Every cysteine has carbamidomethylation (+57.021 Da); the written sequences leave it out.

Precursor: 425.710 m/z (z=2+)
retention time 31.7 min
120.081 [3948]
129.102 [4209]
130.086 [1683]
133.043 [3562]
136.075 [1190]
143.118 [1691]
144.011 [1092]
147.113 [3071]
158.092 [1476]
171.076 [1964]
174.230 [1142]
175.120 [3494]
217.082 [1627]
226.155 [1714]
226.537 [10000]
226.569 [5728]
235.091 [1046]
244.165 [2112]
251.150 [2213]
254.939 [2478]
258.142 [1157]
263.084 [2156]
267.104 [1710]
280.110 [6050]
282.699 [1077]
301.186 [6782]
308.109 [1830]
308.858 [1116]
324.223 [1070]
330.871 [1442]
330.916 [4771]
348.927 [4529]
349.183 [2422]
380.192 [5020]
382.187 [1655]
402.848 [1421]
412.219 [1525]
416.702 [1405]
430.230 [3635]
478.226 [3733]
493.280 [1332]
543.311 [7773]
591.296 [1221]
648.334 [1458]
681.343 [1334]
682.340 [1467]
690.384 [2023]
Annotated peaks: imm. F (120.081) | y1-H2O (129.102) | y1-NH3 (130.086) | a1 (133.043) | y1 (147.113) | y2-H2O (226.155) | y2 (244.165) | a2 (280.110) | y3 (301.186) | b2 (308.109) | y4-H2O (412.219) | parent-H2O(2+) (416.702) | y4 (430.230) | y5 (543.311) | y6 (690.384)
Top candidate: CFLEGPK
Estimated confidence: 99%
Other possibilities: nothing close
Modifications: only the fixed ones
Calculated mass: 849.4055 Da
Intensity explained: 41%
Precursor neutral mass: 849.405 Da
Another precursor seems to contribute: LHEIMGIESSR (3+), giving y1 (175.120) | b2 (251.150) | y3 (349.183) | b3 (380.192) | y4 (478.226) | b4 (493.280) | y6 (648.334) | b6 (681.343)

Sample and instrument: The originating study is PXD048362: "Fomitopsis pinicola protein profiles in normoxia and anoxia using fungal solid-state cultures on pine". Derived from Fomitopsis pinicola. The proteins had been digested by trypsin. Instrument for these spectra: Orbitrap Exploris 480.